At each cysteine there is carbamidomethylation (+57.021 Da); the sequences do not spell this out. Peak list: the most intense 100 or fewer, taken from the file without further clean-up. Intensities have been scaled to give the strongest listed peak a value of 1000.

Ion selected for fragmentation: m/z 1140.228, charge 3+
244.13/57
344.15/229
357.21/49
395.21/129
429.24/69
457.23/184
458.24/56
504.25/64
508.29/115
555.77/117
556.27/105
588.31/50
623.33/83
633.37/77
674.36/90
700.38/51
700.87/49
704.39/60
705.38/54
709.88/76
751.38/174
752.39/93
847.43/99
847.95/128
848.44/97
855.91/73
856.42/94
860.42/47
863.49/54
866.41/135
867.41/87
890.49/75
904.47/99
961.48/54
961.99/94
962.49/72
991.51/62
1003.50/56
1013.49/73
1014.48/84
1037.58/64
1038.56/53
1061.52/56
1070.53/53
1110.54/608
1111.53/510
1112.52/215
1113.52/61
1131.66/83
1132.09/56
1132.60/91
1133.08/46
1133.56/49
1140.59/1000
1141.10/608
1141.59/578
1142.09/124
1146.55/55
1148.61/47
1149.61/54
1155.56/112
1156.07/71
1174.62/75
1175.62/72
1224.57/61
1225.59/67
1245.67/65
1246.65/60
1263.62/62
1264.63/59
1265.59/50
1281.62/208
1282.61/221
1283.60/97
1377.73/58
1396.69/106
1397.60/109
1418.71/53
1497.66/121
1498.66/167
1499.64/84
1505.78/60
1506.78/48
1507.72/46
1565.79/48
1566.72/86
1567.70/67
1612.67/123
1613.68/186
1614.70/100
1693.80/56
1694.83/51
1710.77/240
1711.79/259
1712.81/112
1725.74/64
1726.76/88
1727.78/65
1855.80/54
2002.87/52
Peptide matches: {"KDLYLASVFHATAFELDTDGNPFDQDIYGR": "near certain"}
Mods: none
Bond coverage: 17 of 29
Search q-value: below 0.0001
Protein's organism: Homo sapiens
Precursor neutral mass: 3417.662 Da
Residues the ladder does not order: K1-D2, Y4-L5, S7-V8, T12-E15, T18-G20, P22-F23, Q25-D26, Y28-R30
Peak identities:
mz,ion
395.21,y3
508.29,y4
751.38,y6
866.41,y7
1110.54,y9
555.77,y9++
1224.57,y10
1497.66,y13
1612.67,y14
1725.74,y15
244.13,b2
357.21,b3
633.37,b5
704.39,b6
890.49,b8
1037.58,b9
1174.62,b10
1245.67,b11
623.33,b11++
847.43,b15++
961.48,b17++
700.38,b13-H2O++
700.87,b13-NH3++
1003.50,b18-NH3++
1146.55,b21-NH3++
556.27,y9++ isotope
867.41,y7 isotope
1175.62,b10 isotope
1498.66,y13 isotope
1613.68,y14 isotope

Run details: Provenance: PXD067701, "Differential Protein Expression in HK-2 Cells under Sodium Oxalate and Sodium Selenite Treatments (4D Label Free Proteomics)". Taxon: Homo sapiens. Conditions of this sample: strain: HK-2; material: cells. Proteins were subjected to digestion with trypsin. Fragmentation by HCD; spectra measured on Q Exactive.